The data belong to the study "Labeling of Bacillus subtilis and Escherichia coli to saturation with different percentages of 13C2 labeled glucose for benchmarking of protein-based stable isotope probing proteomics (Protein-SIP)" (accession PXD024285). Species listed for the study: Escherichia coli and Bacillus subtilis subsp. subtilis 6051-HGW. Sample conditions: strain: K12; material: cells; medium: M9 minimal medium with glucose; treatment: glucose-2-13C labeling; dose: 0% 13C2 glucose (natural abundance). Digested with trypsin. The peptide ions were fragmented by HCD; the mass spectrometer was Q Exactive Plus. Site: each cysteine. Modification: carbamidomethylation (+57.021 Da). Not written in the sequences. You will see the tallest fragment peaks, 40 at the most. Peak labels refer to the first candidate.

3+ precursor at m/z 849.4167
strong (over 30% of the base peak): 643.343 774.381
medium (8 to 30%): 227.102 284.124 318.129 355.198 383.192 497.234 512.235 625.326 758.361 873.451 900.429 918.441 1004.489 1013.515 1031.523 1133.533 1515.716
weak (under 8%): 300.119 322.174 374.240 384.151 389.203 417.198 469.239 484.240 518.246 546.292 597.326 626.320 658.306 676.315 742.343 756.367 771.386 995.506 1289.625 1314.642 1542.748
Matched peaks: 374.24 is y_3; 546.29 is y_5; 643.34 is y_6; 322.17 is y_6++; 774.38 is y_7; 873.45 is y_8; 1004.49 is y_9; 1133.53 is y_10; 1289.63 is y_12; 1515.72 is y_14; 758.36 is y_14++; 318.13 is b_3; 417.20 is b_4; 518.25 is b_5; 676.32 is b_7; 918.44 is b_9; 1031.52 is b_10; 1314.64 is b_13; 1542.75 is b_15; 625.33 is y_6-H2O; 626.32 is y_6-NH3; 756.37 is y_7-H2O; 300.12 is b_3-H2O; 658.31 is b_7-H2O; 771.39 is b_8-H2O; 900.43 is b_9-H2O; 1013.52 is b_10-H2O; 389.20 is a_4; 227.10 is PE internal; 284.12 is PEG internal; 383.19 is PEGV internal; 384.15 is PGDN internal; 497.23 is PGDNI internal; 512.24 is PEGVE internal
Best candidate: TTDVTGTIELPEGVEMVMPGDNIK, probability 99%
Protein's organism: Escherichia coli; Precursor neutral mass: 2545.228 Da; Stretches of unproven order: T1-D3, G6-T7, I8-E9, P11-E12, G20-D21, N22-K24